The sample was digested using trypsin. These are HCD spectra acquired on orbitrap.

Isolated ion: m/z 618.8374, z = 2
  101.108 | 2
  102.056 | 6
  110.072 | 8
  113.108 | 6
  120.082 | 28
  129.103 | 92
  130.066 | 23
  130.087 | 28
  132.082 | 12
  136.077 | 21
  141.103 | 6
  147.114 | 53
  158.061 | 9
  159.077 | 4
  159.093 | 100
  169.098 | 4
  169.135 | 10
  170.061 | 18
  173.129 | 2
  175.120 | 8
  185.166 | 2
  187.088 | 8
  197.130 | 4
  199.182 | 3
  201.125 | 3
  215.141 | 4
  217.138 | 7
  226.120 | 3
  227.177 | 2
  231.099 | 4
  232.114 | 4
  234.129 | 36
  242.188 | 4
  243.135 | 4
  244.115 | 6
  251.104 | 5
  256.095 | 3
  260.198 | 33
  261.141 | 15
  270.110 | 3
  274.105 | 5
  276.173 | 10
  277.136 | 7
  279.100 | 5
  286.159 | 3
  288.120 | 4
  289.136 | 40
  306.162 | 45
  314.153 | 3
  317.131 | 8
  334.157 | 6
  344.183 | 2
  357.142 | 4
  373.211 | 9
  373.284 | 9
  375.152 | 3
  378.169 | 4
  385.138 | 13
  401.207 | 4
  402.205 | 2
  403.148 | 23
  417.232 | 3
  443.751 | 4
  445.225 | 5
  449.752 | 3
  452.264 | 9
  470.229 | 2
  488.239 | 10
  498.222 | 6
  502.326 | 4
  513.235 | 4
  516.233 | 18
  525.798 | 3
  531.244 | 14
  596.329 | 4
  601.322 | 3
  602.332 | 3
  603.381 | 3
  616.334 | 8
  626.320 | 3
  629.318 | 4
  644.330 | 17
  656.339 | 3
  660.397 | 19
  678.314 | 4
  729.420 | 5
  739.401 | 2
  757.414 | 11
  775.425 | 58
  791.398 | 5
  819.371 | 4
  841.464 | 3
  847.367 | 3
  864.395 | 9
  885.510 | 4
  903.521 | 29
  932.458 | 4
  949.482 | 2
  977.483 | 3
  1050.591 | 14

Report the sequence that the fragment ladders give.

With m/z 618.8374 and charge 2+, the precursor has a neutral mass of 1235.660 Da.

y-ion series, C-terminus onward, starting at 19.018 (water plus a proton):
y1 147.114: +128.096 = K
y2 260.198: +113.084 = L/I
y3 373.284: +113.086 = L/I
y4 502.326: +129.042 = E
y5 603.381: +101.055 = T
y6 660.397: +57.016 = G
y7 775.425: +115.028 = tentatively D
y8 903.521: +128.096 = K
y9 1050.591: +147.070 = F
Step from the final y ion to the whole peptide (MH+): 186.08 = W

b series (read from the N-terminus; start 1.007, a proton):
b2 334.157: +333.150 = a gap (could be F + W, in either order)
b? 864.395: +530.238 = a gap (residues unknown)
b? 977.483: +113.088 = L/I
What remains between the final b ion and the whole peptide (MH+, less water)? 241.17 = a gap (could be K + L/I, in either order)

Combined: WFK[115.028 Da]GTELLK. These steps give only the mass of each gap. Read L as L or I.

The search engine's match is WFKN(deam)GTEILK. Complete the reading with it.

N(deam) accounts for the 115.028 gap (calc. 115.027).
Total: 1235.655 Da calculated, 1235.660 Da from the precursor.

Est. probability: 99%
Marked peaks:
m/z 101.108: imm. K
m/z 102.056: imm. E
m/z 120.082: imm. F
m/z 129.103: y1-H2O
m/z 130.087: y1-NH3
m/z 147.114: y1
m/z 159.077: int GT
m/z 159.093: imm. W
m/z 199.182: int IL-CO
m/z 215.141: int EI-CO
m/z 227.177: int IL
m/z 231.099: int TE
m/z 242.188: y2-H2O
m/z 243.135: int EI
m/z 256.095: int N(deam)GT-H2O
m/z 260.198: y2
m/z 270.110: int GTE-H2O
m/z 274.105: int N(deam)GT
m/z 276.173: int FK
m/z 288.120: int GTE
m/z 306.162: a2
m/z 334.157: b2
m/z 344.183: int TEI
m/z 373.284: y3
m/z 401.207: int GTEI
m/z 403.148: int N(deam)GTE
m/z 443.751: y8-NH3²⁺
m/z 445.225: b3-NH3
m/z 452.264: y8²⁺
m/z 502.326: y4
m/z 525.798: y9²⁺
m/z 603.381: y5
m/z 660.397: y6
m/z 757.414: y7-H2O
m/z 775.425: y7
m/z 847.367: b7-NH3
m/z 864.395: b7
m/z 885.510: y8-H2O
m/z 903.521: y8
m/z 949.482: a8
m/z 977.483: b8
m/z 1050.591: y9